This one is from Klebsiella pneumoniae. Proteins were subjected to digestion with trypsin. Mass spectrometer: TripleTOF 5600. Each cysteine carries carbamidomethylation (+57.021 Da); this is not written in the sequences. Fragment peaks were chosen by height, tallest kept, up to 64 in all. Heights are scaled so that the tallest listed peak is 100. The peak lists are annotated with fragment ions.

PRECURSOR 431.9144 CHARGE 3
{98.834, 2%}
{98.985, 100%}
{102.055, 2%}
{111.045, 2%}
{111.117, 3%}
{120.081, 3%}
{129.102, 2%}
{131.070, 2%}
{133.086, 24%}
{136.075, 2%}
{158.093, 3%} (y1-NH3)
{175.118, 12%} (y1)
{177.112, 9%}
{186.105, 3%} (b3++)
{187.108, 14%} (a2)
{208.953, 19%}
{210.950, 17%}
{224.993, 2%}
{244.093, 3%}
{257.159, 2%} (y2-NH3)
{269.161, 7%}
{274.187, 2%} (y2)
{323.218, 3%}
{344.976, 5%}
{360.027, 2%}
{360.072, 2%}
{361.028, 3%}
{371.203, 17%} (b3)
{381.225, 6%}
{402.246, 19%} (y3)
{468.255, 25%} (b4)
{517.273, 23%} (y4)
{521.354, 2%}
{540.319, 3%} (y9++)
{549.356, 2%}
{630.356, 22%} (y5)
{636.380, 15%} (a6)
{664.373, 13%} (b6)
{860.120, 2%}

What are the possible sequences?
DVRPPVIDQVR
Confidence: 0.99

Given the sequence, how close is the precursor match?
Expected m/z 431.9140; deviation +1.0 ppm.

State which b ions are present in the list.
b3, b4 and b6.